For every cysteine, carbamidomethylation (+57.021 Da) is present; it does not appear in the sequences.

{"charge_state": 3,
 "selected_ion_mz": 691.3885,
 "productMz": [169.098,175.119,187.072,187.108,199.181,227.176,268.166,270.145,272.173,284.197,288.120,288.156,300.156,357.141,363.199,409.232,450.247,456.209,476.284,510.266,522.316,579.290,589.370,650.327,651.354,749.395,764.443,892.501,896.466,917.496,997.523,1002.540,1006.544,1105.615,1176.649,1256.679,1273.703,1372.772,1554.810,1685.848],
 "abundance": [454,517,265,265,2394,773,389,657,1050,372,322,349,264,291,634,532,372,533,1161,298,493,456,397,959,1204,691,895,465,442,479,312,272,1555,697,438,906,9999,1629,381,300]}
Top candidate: LLGETSVVPAVNQIELHPR
Estimated confidence: firm, 99%
Runners-up: n/a
PTMs: none
Formula: C92H154N26O28
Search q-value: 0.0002
Protein: Oxidoreductase (SRIMR7_06820, A0ABY3YW23)
Residues: 160-178
Species: Streptomyces rimosus
Precursor neutral mass: 2071.144 Da
Residues whose order the peaks leave open: E4-V7
Ions assigned: 169.098: internal PA, 175.119: y1+, 187.072: internal GE, 187.108: internal SV, 199.181: a2+, 227.176: b2+, 268.166: internal VPA, 270.145: internal TSV-H2O, 272.173: y2+, 284.197: b3+, 288.120: internal GET, 288.156: internal TSV, 300.156: internal LGE, 409.232: y3+, 510.266: internal PAVNQ, 522.316: y4+, 651.354: y5+, 764.443: y6+, 892.501: y7+, 1006.544: y8+, 1105.615: y9+, 1176.649: y10+, 1256.679: y11-NH3+, 1273.703: y11+, 1372.772: y12+

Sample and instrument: The sample comes from Streptomyces rimosus subsp. rimosus. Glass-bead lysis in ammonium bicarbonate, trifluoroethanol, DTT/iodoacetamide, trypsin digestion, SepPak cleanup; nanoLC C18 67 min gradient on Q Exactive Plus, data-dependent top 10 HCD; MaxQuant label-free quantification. Experimental condition: material: cells. Protease: trypsin. Where isotope peaks gave a fragment's charge, it was converted to its singly charged m/z.